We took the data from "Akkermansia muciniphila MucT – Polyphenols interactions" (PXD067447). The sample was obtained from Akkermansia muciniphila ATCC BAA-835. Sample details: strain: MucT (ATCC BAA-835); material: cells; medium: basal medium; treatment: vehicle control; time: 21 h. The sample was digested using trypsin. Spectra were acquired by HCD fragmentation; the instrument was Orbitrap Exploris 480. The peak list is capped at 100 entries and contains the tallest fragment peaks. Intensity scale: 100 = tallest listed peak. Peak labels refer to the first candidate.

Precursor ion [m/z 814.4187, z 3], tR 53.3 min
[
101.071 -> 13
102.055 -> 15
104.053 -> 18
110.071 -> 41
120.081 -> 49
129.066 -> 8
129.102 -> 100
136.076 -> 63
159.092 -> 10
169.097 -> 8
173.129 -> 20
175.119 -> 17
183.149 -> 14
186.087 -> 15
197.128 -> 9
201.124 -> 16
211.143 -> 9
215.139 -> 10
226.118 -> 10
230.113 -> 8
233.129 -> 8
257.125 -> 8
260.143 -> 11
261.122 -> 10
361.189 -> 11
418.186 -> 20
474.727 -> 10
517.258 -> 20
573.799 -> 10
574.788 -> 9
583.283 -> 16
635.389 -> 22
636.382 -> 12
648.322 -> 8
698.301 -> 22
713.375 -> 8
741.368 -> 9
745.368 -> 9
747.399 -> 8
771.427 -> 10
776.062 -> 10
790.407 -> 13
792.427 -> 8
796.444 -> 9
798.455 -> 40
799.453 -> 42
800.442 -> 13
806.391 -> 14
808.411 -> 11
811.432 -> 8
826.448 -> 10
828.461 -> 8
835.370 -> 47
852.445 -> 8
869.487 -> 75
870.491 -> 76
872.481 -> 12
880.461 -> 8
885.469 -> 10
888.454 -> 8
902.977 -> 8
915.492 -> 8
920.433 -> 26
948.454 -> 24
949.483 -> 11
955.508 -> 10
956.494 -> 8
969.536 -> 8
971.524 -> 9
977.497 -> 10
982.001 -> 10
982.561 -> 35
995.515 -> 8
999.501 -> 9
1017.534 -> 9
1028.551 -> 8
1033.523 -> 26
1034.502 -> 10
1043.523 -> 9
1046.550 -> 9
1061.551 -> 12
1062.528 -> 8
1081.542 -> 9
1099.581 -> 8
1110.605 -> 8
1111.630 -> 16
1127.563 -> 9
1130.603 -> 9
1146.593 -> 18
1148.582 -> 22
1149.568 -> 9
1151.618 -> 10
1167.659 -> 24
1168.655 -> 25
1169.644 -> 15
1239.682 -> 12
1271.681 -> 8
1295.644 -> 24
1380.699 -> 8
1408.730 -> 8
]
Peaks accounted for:
y1	175.119
y5	583.283
y6	698.301
y7	835.370
y7(2+)	418.186
y8	948.454
y8(2+)	474.727
y9	1061.551
y10	1148.582
y10(2+)	574.788
y11	1295.644
y11(2+)	648.322
y12	1408.730
b7	806.391
b8	920.433
b9	1033.523
b9(2+)	517.258
b10	1146.593
b10(2+)	573.799
b12	1380.699
b13(2+)	747.399
y9-H2O	1043.523
y18-NH3(2+)	995.515
precursor-H2O(3+)	808.411
imm. H	110.071
imm. F	120.081
imm. Y	136.076
Call: DRYSNLGNLLFSLLHDSSYAR, probability 90%
Modified residues: none
Molecular formula: C108H165N31O34
Calculated mass: 2440.2135 Da
Error: +8.5 ppm
Bond coverage: 11 of 20
From protein: Alpha-2-macroglobulin domain protein (Amuc_1565, B2ULJ9)
Residues whose order the peaks leave open: D1-G7, S17-A20
Apparently also in the isolation window: MKTPITVTVTGAAGQIAYSLLFR (3+), giving b2 260.143, b3 361.189, y5 635.389, y6 798.455, y7 869.487, y10 1167.659